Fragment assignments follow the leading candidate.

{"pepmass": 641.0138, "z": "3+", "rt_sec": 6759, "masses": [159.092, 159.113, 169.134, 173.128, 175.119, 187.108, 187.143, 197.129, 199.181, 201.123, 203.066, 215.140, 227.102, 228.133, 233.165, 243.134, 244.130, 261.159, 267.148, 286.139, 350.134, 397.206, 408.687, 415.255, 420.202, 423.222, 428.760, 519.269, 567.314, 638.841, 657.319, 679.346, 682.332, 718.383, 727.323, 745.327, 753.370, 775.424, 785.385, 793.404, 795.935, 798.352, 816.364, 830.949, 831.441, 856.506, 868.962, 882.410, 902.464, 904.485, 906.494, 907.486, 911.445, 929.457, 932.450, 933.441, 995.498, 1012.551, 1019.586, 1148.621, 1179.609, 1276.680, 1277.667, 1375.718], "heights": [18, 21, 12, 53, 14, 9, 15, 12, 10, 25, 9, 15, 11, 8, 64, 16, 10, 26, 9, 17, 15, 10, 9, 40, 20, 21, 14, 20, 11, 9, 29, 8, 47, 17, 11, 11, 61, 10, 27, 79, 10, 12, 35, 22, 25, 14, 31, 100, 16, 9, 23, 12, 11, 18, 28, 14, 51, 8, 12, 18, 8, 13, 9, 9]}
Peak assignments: y4 = 567.314 | y6 = 793.404 | y6 2+ = 397.206 | y7 = 906.494 | y8 = 1019.586 | y9 = 1148.621 | y10 = 1276.680 | y10 2+ = 638.841 | y14 2+ = 830.949 | y15 2+ = 904.485 | b2 = 261.159 | b8 = 902.464 | a2 = 233.165 | internal-ADV = 286.139
Call: LFADVVQELLPEYKEK (prob. 99%)
Modifications: none | Theoretical neutral mass: 1920.0244 Da | Mass error: -2.5 ppm | Matched intensity: 24% | Backbone bonds with an ion: 8 of 15 | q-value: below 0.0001
Probably mixed in: LSEEASQALIEAYVNMR/3 at m/z 641.99, with y1 = 175.119 | b2 = 201.123 | y3 = 420.202 | y4 = 519.269 | y5 = 682.332 | y6 = 753.370 | y7 = 882.410 | b9 = 929.457 | y8 = 995.498

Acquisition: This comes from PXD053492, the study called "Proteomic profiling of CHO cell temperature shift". Source species: Cricetulus griseus. Conditions of this sample: strain: CHO-K1 (monoclonal antibody producing); material: cells; medium: SFM-II; treatment: temperature shift to 31 °C. The sample was digested using trypsin. Which instrument and fragmentation? Orbitrap Eclipse and HCD.